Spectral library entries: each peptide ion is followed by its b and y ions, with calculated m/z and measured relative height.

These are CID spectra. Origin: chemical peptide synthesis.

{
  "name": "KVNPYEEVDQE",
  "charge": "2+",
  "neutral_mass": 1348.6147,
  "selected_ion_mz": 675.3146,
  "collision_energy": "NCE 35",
  "ms2": [[228.171,2,"b2"],[276.119,10,"y2"],[342.214,25,"b3"],[391.146,22,"y3"],[439.266,2,"b4"],[480.245,3,"b8^2+"],[490.214,15,"y4"],[537.759,8,"b9^2+"],[601.788,61,"b10^2+"],[602.330,55,"b5"],[619.257,31,"y5"],[731.372,55,"b6"],[748.300,12,"y6"],[860.415,36,"b7"],[911.363,2,"y7"],[959.483,100,"b8"],[1008.416,47,"y8"],[1074.510,37,"b9"],[1122.459,7,"y9"],[1202.569,21,"b10"]]
}

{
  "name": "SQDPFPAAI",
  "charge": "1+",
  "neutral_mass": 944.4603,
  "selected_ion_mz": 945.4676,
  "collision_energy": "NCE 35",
  "ms2": [[331.125,1,"b3"],[371.229,27,"y4"],[518.297,3,"y5"],[575.246,21,"b5"],[615.350,48,"y6"],[672.299,2,"b6"],[730.377,20,"y7"],[743.336,39,"b7"],[814.373,100,"b8"]]
}

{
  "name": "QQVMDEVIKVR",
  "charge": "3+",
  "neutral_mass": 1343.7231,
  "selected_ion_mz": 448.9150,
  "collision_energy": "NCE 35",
  "ms2": [[307.721,12,"y5^2+"],[372.242,52,"y6^2+"],[402.282,4,"y3"],[429.756,88,"y7^2+"],[495.276,100,"y8^2+"],[515.366,8,"y4"],[544.810,76,"y9^2+"]]
}

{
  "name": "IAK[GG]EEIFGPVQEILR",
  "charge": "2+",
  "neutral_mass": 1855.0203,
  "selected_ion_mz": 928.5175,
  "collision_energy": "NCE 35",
  "ms2": [[288.203,1,"y2"],[401.287,3,"y3"],[427.266,12,"b3"],[427.758,1,"y7^2+"],[501.766,2,"b8^2+"],[530.330,7,"y4"],[556.309,7,"b4"],[586.345,1,"y10^2+"],[650.867,1,"y11^2+"],[658.388,12,"y5"],[685.352,14,"b5"],[728.378,2,"b12^2+"],[757.457,2,"y6"],[798.436,38,"b6"],[836.457,32,"y13^2+"],[854.509,37,"y7"],[871.975,20,"y14^2+"],[911.531,100,"y8"],[945.504,33,"b7"],[1002.525,19,"b8"],[1058.599,82,"y9"],[1171.683,25,"y10"],[1198.647,7,"b10"],[1300.726,21,"y11"],[1326.705,4,"b11"],[1429.769,19,"y12"],[1455.748,3,"b12"],[1568.832,3,"b13"],[1681.916,7,"b14"]]
}

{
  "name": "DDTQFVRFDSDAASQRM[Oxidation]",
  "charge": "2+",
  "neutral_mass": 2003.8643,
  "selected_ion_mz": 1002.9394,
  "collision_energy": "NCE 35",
  "ms2": [[607.236,1,"b5"],[608.282,2,"y5"],[650.291,2,"y11^2+"],[679.319,35,"y6"],[699.825,1,"y12^2+"],[862.405,3,"b7"],[881.378,31,"y8"],[887.912,100,"y15^2+"],[920.416,12,"b16^2+"],[945.426,45,"y16^2+"],[1009.474,2,"b8"],[1124.501,40,"b9"],[1143.474,3,"y10"],[1211.533,3,"b10"],[1326.560,48,"b11"],[1397.597,2,"b12"],[1398.643,1,"y12"],[1468.634,1,"b13"]]
}

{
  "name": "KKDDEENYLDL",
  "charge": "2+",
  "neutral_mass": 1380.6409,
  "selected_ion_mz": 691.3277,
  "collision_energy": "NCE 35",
  "ms2": [[247.129,6,"y2"],[257.197,1,"b2"],[360.213,3,"y3"],[372.224,2,"b3"],[487.251,11,"b4"],[511.725,7,"b8^2+"],[523.276,3,"y4"],[568.267,39,"b9^2+"],[616.294,11,"b5"],[625.780,100,"b10^2+"],[637.319,3,"y5"],[745.336,9,"b6"],[766.362,1,"y6"],[859.379,9,"b7"],[895.404,3,"y7"],[1022.443,17,"b8"],[1135.527,21,"b9"],[1250.554,1,"b10"],[1253.553,3,"y10"]]
}